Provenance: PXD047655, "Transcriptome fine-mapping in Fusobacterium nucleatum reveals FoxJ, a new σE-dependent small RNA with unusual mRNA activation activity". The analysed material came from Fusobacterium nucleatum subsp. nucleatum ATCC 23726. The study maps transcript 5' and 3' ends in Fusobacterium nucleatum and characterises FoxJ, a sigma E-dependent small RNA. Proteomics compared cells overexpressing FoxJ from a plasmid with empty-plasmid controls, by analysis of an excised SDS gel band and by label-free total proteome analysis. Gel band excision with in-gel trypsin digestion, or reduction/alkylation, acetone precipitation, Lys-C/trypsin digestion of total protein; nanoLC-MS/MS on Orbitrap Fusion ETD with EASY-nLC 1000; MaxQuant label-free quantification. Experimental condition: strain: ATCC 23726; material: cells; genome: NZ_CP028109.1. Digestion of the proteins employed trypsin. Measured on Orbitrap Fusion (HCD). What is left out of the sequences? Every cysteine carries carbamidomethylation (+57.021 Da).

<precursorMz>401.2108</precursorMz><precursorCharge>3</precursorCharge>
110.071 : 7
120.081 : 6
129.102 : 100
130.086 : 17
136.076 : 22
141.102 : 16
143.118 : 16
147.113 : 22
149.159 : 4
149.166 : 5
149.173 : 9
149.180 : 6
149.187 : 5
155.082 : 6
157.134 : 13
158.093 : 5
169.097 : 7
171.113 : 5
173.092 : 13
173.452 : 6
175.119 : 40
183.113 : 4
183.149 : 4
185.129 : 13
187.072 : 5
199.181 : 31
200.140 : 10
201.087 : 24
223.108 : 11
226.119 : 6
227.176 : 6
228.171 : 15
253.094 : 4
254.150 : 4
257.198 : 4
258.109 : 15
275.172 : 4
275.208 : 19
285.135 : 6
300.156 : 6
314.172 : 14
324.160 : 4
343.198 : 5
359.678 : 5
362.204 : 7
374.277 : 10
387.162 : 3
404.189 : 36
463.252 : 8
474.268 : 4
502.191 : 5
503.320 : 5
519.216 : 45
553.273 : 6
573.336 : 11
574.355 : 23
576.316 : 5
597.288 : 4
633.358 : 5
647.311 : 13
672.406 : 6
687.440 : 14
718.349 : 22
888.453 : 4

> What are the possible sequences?
IAEGIAKN(+0.98)NDR
Certainty: firm, 99%

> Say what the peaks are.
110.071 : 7 ?
120.081 : 6 ?
129.102 : 100 ?
130.086 : 17 ?
136.076 : 22 ?
141.102 : 16 ?
143.118 : 16 ?
147.113 : 22 ?
149.159 : 4 ?
149.166 : 5 ?
149.173 : 9 ?
149.180 : 6 ?
149.187 : 5 ?
155.082 : 6 ?
157.134 : 13 a2
158.093 : 5 y1-NH3
169.097 : 7 ?
171.113 : 5 ?
173.092 : 13 ?
173.452 : 6 ?
175.119 : 40 y1
183.113 : 4 ?
183.149 : 4 ?
185.129 : 13 b2
187.072 : 5 ?
199.181 : 31 ?
200.140 : 10 ?
201.087 : 24 ?
223.108 : 11 ?
226.119 : 6 ?
227.176 : 6 ?
228.171 : 15 ?
253.094 : 4 ?
254.150 : 4 ?
257.198 : 4 ?
258.109 : 15 internal AEG
275.172 : 4 ?
275.208 : 19 ?
285.135 : 6 ?
300.156 : 6 internal EGI
314.172 : 14 b3
324.160 : 4 y5^2
343.198 : 5 ?
359.678 : 5 y6^2
362.204 : 7 ?
374.277 : 10 ?
387.162 : 3 y3-NH3
404.189 : 36 y3
463.252 : 8 ?
474.268 : 4 ?
502.191 : 5 y4-NH3
503.320 : 5 ?
519.216 : 45 y4
553.273 : 6 ?
573.336 : 11 ?
574.355 : 23 ?
576.316 : 5 ?
597.288 : 4 ?
633.358 : 5 ?
647.311 : 13 y5
672.406 : 6 ?
687.440 : 14 ?
718.349 : 22 y6
888.453 : 4 y8

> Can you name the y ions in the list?
y1, y3, y4, y5, y6 and y8.

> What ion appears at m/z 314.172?
m/z 314.172 is assigned as b3, that is, the first 3 residues (IAE), charge 1+.